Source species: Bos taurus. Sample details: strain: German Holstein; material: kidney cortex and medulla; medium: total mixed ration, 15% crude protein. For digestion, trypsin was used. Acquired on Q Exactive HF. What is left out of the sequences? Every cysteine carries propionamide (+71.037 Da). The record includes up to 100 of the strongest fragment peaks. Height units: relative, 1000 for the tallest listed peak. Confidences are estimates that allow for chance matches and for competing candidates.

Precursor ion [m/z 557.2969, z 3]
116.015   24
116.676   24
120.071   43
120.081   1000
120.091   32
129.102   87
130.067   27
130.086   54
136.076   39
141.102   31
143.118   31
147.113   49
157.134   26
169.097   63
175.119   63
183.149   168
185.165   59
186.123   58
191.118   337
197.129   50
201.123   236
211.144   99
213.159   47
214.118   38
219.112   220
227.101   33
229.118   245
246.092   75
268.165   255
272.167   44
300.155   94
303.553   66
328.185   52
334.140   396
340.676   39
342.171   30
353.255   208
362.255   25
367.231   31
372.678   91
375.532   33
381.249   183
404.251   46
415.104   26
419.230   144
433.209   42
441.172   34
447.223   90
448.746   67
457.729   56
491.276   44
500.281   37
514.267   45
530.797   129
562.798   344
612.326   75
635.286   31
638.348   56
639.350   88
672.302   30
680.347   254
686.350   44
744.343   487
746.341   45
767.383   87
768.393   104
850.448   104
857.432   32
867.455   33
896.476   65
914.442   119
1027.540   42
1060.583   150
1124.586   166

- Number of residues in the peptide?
  Number of residues: 15.

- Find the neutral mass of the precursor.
  Using (m/z − 1.00728) × 3, the mass is 1668.869 Da.

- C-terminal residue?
  Arginine, i.e. R.

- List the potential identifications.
  FADIVPLGLPHM(ox)TSR
Reliability: 99%

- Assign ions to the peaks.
  imm(F) 120.081, y1 175.119, internal PL-CO 183.149, internal IV-CO 185.165, a2 191.118, internal VP 197.129, internal DI-CO 201.123, internal PL 211.144, internal IV 213.159, b2 219.112, internal DI 229.118, internal PLG 268.165, internal ADI 300.155, internal DIV 328.185, b3 334.140, y6-CH4SO^2 340.676, internal VPLG 367.231, y6^2 372.678, internal PLGL 381.249, a4 419.230, b4 447.223, y8^2 457.729, y9^2 514.267, y10-CH4SO^2 530.797, y10^2 562.798, y11^2 612.326, y6-CH4SO 680.347, y6 744.343, y8-CH4SO 850.448, y7 857.432, y8 914.442, y9 1027.540, y10-CH4SO 1060.583, y10 1124.586

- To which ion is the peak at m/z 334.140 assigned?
  The peak at m/z 334.140 is the ion b3, which here means the first 3 residues (FAD), charge 1+.

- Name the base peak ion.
  m/z 120.081 corresponds to imm(F), i.e. the immonium ion of phenylalanine.

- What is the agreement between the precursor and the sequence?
  The m/z should be 557.2959 in theory, so the error is +1.9 ppm.